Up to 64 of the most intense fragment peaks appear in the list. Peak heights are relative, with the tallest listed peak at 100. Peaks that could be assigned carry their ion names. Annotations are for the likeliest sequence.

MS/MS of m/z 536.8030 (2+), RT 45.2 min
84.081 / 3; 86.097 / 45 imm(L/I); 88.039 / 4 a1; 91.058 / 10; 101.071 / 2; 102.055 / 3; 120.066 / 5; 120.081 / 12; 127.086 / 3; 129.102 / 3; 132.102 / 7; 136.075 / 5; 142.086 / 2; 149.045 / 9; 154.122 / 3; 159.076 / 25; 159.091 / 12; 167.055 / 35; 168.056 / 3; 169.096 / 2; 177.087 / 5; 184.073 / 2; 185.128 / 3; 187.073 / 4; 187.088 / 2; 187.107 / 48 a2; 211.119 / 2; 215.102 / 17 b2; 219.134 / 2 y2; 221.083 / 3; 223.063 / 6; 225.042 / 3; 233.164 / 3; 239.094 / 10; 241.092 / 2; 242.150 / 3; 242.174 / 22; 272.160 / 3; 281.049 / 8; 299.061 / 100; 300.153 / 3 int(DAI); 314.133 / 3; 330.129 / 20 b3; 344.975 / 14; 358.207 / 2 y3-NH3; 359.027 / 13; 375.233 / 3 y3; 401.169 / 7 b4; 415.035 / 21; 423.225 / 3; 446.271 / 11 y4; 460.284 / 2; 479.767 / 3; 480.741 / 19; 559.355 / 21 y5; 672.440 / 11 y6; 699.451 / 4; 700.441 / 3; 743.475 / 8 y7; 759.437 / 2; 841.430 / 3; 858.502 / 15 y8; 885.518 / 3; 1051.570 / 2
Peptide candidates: {"DVDAILARTV": "near certain"}
PTMs: none
Molecular formula: C46H81N13O16
Theoretical neutral mass: 1071.5924 Da
Mass error: -0.9 ppm
Intensity explained: 34%
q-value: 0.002
Protein match: Laminin subunit beta-2 (LAMB2, P55268)

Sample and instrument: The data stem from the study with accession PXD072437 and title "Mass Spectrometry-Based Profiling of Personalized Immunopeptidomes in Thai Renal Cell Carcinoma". Sample species: Homo sapiens. Sample details: material: kidney tumour tissue; clinical group: renal cell carcinoma; extract: HLA class I immunopeptides (W6/32 immunoprecipitation); fraction: 5. Digestion enzyme: none used. MS used: Q Exactive HF.